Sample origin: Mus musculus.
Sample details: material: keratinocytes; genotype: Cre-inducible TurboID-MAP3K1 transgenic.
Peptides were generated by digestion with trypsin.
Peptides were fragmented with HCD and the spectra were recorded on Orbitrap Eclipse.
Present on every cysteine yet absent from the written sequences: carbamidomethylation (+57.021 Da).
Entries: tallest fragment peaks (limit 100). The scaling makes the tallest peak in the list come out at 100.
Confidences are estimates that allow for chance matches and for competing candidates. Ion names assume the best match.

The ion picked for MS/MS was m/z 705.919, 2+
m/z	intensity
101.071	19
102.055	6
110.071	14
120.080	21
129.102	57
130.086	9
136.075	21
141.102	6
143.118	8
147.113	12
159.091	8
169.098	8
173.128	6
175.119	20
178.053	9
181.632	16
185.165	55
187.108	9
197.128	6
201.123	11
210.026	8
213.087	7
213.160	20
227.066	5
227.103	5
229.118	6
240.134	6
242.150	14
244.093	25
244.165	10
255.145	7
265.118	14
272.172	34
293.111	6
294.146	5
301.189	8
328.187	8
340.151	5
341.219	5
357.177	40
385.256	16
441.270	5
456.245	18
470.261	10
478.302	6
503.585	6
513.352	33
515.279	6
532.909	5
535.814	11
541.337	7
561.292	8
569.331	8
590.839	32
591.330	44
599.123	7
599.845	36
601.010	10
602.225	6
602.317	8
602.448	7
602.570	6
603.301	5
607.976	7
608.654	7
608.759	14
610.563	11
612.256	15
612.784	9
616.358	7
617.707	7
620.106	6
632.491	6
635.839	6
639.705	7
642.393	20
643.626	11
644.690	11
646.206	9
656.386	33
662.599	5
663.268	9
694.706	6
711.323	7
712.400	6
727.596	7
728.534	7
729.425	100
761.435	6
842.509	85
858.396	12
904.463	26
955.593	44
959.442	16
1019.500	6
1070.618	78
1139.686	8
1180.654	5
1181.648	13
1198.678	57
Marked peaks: y6 (729.425), y7 (842.509), y9 (1070.618), y10 (1198.678), a2 (185.165), y10-NH3^2+ (591.330), y8 (955.593), LQD internal (357.177), y10^2+ (599.845), y2 (272.172), y4 (513.352), y11^2+ (656.386), y10-H2O^2+ (590.839), QD internal (244.093), b2 (213.160), y1 (175.119), y5 (642.393), immonium Q (101.071), b4 (456.245), y3 (385.256), LQ internal (242.150), y10-NH3 (1181.648), y9^2+ (535.814), LS internal (201.123), LQDL internal (470.261), b5 (569.331), a5 (541.337), y2-NH3 (255.145), LS-CO internal (173.128), y8^2+ (478.302), DL internal (229.118), y6-NH3 (712.400), immonium E (102.055), b3 (341.219)
Ranked matches: {"VLQDLLSEKLPR": "confident"}
Molecular formula: C63H111N17O19
Theoretical neutral mass: 1409.8242 Da
Backbone bonds with an ion: 11 of 11
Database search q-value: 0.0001
Source protein: TBC1 domain family member 2A (Tbc1d2, B1AVH7)
Residues: 756-767
Precursor neutral mass: 1409.823 Da
Residues the ladder does not order: none